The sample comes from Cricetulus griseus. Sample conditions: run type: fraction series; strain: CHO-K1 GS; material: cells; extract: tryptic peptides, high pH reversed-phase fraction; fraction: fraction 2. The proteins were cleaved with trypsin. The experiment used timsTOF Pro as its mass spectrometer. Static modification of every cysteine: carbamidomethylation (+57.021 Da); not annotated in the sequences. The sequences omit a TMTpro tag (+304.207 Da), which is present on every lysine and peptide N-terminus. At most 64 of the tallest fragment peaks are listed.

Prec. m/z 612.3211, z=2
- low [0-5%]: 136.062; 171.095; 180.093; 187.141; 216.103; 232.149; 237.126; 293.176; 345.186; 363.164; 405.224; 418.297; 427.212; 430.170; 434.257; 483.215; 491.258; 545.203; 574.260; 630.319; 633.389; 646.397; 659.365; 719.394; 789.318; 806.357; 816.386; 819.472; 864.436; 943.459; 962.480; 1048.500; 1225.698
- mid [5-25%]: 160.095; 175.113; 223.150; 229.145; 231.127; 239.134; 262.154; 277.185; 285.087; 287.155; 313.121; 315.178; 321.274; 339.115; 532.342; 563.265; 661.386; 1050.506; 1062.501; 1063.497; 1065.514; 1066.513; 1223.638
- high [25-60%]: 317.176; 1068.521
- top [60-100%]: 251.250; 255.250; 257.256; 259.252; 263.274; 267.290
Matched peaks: no ion series assigned
Best hit: unassigned
Neutral mass: 1222.628 Da